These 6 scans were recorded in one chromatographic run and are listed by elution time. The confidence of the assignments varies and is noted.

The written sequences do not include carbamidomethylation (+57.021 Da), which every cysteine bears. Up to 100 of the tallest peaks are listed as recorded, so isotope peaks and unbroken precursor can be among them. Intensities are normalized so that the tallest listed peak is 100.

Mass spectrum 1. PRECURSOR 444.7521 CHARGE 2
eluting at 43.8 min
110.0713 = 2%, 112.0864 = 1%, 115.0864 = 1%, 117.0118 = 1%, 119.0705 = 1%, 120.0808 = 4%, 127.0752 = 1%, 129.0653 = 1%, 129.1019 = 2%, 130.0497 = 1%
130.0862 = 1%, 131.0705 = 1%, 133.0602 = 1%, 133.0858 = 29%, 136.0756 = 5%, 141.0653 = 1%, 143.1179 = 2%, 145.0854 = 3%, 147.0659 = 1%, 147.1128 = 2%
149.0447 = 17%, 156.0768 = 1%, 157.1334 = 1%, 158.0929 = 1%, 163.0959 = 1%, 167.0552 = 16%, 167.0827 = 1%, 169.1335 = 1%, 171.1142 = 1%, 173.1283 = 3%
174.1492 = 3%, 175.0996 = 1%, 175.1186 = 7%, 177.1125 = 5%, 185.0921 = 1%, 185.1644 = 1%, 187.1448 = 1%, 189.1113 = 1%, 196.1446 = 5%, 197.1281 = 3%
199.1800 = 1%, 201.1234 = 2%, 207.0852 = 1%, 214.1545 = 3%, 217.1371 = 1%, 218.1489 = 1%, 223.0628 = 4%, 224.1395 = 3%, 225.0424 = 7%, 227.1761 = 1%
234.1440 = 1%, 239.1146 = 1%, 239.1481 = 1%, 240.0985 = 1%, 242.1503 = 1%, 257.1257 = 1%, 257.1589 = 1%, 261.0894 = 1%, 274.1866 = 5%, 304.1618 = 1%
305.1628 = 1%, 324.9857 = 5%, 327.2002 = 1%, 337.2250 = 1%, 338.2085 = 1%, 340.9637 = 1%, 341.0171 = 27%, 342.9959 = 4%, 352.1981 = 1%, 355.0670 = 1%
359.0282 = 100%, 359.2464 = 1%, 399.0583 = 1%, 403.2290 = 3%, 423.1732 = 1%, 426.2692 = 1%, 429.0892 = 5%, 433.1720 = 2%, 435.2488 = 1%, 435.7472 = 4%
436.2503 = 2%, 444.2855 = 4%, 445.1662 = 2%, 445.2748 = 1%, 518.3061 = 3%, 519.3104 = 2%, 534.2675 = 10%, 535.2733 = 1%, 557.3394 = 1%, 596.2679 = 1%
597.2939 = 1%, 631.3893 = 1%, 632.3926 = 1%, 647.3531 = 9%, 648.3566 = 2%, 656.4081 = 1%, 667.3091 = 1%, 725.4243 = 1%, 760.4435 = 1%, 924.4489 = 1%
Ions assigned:
- 175.1186: y1 +R
- 274.1866: y2 +V
- 403.2290: y3 +E
- 534.2675: y4 +M
- 647.3531: y5 +I
- 760.4435: y6 +L
- 242.1503: b2 +QL
- 158.0929: y1-NH3
- 257.1589: y2-NH3
- 224.1395: b2-H2O
- 337.2250: b3-H2O
- 338.2085: b3-NH3
- 214.1545: a2
- 435.7472: precursor-H2O^2+
- 112.0864: immonium R-NH3
- 436.2503: precursor-H2O^2+ iso1
- 535.2733: y4 iso1
- 648.3566: y5 iso1
Candidates: {"QLIMEVR": 0.90}
Modified residues: none
Chemical formula: C38H69N11O11S
Calculated mass: 887.4899 Da
Intensity explained: 15%
Bond coverage: 6 of 6
Neutral mass: 887.490 Da
Termini: one end was not made by the enzyme

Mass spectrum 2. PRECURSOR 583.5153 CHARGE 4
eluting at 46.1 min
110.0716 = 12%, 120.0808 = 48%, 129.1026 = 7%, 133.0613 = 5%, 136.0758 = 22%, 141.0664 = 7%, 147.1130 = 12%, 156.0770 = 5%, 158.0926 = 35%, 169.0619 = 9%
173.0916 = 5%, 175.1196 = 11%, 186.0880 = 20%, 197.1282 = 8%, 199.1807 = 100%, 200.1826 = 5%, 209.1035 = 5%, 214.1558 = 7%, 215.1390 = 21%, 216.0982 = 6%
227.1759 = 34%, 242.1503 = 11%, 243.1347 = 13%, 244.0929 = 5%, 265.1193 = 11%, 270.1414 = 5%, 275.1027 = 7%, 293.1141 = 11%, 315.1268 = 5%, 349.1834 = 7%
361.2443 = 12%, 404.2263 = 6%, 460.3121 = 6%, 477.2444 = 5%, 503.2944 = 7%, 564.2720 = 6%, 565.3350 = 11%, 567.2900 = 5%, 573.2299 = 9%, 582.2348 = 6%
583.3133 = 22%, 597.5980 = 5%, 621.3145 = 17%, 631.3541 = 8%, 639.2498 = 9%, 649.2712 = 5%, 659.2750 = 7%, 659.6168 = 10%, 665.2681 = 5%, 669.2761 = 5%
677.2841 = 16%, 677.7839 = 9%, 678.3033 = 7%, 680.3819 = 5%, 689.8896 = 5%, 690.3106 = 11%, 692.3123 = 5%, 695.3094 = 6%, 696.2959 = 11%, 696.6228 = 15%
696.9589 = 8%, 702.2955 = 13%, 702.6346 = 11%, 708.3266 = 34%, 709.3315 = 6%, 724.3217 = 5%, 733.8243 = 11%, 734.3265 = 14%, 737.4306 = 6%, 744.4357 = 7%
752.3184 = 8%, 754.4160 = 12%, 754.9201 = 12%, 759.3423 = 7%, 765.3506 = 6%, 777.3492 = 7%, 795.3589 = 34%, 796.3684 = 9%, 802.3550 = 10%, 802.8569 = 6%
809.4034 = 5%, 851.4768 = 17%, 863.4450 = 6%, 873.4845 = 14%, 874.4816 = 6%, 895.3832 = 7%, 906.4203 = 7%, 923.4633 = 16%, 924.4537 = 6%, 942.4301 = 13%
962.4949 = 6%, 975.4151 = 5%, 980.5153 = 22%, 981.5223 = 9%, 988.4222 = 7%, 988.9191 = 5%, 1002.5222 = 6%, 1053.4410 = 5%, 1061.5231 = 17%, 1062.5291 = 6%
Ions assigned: none made
Candidates: no reliable match
Neutral mass: 2330.032 Da

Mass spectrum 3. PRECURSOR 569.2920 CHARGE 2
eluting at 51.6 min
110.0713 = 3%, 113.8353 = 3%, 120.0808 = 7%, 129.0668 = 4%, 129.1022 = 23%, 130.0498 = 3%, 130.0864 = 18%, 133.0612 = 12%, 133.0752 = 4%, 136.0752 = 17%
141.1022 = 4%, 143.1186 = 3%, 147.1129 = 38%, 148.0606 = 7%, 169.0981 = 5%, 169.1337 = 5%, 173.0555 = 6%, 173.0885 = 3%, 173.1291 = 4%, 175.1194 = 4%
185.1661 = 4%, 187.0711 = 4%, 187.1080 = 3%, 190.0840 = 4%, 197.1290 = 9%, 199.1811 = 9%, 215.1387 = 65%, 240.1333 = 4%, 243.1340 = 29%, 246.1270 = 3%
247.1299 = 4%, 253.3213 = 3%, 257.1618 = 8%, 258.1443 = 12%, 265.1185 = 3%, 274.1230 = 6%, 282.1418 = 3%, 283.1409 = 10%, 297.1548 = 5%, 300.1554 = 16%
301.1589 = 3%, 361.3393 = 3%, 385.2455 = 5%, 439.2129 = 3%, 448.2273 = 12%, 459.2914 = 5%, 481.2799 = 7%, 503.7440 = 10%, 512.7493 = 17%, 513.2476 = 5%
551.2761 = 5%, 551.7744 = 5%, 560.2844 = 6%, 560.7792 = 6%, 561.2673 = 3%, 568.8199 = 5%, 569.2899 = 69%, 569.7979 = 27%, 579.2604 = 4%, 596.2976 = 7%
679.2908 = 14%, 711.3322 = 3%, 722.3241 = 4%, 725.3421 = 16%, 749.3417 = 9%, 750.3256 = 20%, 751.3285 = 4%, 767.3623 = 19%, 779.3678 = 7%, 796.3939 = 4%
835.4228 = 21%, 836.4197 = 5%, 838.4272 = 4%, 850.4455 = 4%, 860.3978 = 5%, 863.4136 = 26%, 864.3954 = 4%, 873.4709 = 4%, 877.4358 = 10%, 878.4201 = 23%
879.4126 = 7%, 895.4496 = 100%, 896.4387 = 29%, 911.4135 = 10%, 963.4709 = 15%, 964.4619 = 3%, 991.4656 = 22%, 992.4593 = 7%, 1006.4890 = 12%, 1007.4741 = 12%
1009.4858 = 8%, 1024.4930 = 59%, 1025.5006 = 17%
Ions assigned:
- 147.1129: y1 +K
- 459.2914: y4 +ALQ
- 596.2976: y5 +D(na)
- 725.3421: y6 +E
- 838.4272: y7 +L
- 895.4496: y8 +G
- 448.2273: y8^2+
- 1024.4930: y9 +E
- 512.7493: y9^2+
- 243.1340: b2 +LE
- 300.1554: b3 +G
- 679.2908: b6 +LED(na)
- 750.3256: b7 +A
- 863.4136: b8 +L
- 991.4656: b9 +Q
- 129.1022: y1-H2O
- 130.0864: y1-NH3
- 257.1618: y2-H2O
- 258.1443: y2-NH3
- 877.4358: y8-H2O
- 878.4201: y8-NH3
- 1006.4890: y9-H2O
- 1007.4741: y9-NH3
- 503.7440: y9-H2O^2+
- 282.1418: b3-H2O
- 215.1387: a2
- 963.4709: a9
- 560.2844: precursor-H2O^2+
- 560.7792: precursor-NH3^2+
- 569.2899: precursor^2+
- 187.0711: int(EG)
- 301.1589: b3 iso1
- 513.2476: y9^2+ iso1
- 751.3285: b7 iso1
- 1025.5006: y9 iso1
Candidates: {"LEGLEDALQK, carrying a sodium ion in place of a proton (+21.982 Da) at an undetermined site": 0.90}
Neutral mass: 1136.569 Da

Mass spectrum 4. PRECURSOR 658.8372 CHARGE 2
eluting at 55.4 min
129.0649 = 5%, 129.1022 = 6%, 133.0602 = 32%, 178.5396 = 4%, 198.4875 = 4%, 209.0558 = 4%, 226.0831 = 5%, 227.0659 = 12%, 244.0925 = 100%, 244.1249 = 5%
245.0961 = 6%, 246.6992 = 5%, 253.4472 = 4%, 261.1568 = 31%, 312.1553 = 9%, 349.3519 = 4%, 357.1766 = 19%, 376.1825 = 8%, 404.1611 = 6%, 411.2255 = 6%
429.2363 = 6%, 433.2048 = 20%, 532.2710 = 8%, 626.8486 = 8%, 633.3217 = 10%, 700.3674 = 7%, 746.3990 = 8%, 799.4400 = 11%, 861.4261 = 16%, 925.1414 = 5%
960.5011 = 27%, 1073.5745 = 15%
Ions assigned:
- 261.1568: y2 +NK
- 376.1825: y3 +N(deam)
- 433.2048: y4 +G
- 532.2710: y5 +V
- 633.3217: y6 +T
- 746.3990: y7 +L
- 861.4261: y8 +D
- 960.5011: y9 +V
- 1073.5745: y10 +I
- 244.0925: b2 +DQ
- 357.1766: b3 +I
- 129.1022: y1-H2O
- 244.1249: y2-NH3
- 226.0831: b2-H2O
- 227.0659: b2-NH3
- 429.2363: int(VDLT)
- 245.0961: b2 iso1
Candidates: {"DQIVDLTVGN(deam)NK": 0.95}
Modified residues: deamidation on N10
Chemical formula: C55H93N15O22
Calculated mass: 1315.6620 Da
Intensity explained: 72%
Bond coverage: 9 of 11
Neutral mass: 1315.660 Da

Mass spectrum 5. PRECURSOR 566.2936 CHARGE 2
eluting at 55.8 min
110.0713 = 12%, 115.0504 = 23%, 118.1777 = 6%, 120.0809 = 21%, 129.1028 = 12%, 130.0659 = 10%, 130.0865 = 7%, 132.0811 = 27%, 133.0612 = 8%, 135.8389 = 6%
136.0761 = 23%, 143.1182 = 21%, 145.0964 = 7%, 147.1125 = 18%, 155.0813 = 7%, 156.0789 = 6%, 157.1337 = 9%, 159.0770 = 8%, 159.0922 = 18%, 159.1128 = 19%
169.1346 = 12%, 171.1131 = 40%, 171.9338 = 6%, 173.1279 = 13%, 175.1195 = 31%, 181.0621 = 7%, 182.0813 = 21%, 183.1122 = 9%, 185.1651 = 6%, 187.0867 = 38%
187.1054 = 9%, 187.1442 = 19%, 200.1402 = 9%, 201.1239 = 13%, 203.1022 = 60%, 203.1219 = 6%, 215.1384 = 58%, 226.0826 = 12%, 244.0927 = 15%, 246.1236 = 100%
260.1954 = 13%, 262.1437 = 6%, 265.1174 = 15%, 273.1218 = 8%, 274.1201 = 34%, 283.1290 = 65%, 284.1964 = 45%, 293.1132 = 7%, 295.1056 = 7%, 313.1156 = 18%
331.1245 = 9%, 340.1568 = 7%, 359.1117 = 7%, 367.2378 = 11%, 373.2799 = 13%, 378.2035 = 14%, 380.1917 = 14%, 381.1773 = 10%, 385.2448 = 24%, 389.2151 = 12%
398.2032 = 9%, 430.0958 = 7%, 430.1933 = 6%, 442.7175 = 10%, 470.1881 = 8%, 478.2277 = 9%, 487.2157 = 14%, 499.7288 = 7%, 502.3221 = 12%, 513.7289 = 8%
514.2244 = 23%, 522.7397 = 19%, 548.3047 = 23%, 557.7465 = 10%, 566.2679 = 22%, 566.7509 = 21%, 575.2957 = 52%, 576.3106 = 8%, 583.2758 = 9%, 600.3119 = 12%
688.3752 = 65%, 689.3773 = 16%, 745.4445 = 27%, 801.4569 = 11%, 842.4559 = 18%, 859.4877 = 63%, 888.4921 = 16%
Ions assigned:
- 175.1195: y1 +R
- 389.2151: y3 +VD
- 575.2957: y4 +W
- 688.3752: y5 +I
- 801.4569: y6 +I
- 888.4921: y7 +S
- 244.0927: b2 +EN
- 331.1245: b3 +S
- 842.4559: b7
- 273.1218: y2-NH3
- 226.0826: b2-H2O
- 313.1156: b3-H2O
- 159.0922: immonium W
- 689.3773: y5 iso1
Candidates: {"ENSIIWVDR": 0.99}
Modified residues: none
Chemical formula: C50H78N14O16
Calculated mass: 1130.5720 Da
Intensity explained: 19%
Bond coverage: 7 of 8
Neutral mass: 1130.573 Da
Termini: one end was not made by the enzyme

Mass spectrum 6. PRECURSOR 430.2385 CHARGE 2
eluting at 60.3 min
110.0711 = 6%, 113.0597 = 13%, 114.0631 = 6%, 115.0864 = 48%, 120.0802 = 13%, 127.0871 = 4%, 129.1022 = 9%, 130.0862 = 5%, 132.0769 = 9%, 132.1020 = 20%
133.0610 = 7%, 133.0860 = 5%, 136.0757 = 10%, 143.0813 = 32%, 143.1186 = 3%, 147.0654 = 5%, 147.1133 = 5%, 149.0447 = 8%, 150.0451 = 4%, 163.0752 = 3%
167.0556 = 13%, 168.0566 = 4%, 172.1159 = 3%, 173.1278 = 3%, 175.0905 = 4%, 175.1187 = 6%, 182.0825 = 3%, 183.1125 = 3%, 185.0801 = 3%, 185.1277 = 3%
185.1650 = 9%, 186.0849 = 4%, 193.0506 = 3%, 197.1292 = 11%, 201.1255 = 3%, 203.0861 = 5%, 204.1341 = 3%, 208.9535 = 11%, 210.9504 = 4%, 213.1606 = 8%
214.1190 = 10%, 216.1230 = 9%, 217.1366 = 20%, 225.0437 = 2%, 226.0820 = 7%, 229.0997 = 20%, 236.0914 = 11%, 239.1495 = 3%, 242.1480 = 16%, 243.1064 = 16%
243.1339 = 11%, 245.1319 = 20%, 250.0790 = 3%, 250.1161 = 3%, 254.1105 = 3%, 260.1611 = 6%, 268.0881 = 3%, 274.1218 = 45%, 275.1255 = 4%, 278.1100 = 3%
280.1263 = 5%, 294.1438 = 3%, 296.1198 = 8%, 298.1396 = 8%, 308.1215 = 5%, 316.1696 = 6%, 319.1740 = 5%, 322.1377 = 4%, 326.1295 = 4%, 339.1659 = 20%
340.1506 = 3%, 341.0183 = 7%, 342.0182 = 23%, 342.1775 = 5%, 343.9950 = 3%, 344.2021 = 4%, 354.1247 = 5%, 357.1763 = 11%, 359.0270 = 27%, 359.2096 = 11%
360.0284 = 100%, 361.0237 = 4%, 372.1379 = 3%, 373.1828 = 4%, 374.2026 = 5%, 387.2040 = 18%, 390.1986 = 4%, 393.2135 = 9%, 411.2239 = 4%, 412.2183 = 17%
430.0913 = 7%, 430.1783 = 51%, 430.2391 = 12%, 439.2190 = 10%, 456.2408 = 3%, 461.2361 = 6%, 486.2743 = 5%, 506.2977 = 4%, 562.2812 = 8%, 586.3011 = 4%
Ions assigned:
- 132.1020: y1 +L
- 260.1611: y2 +Q
- 374.2026: y3 +N
- 143.0813: b2 +AA
- 274.1218: b3 +M
- 387.2040: b4 +I
- 486.2743: b5 +V
- 242.1480: y2-H2O
- 243.1339: y2-NH3
- 357.1763: y3-NH3
- 456.2408: y4-NH3
- 115.0864: a2
- 359.2096: a4
- 430.2391: precursor^2+
- 316.1696: int(AMI)
- 342.1775: int(VNQ)
- 344.2021: int(MIV)
- 275.1255: b3 iso1
Candidates: {"AAMIVNQL": 0.99}
Modified residues: none
Chemical formula: C37H66N10O11S
Calculated mass: 858.4633 Da
Intensity explained: 27%
Bond coverage: 6 of 7
Neutral mass: 858.462 Da
Termini: one end was not made by the enzyme

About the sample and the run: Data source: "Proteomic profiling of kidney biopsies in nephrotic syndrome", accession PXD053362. The origin of the sample is Homo sapiens. The peptides come from proteins digested with trypsin. The instrument was Orbitrap Exploris 480, and the fragmentation method was HCD.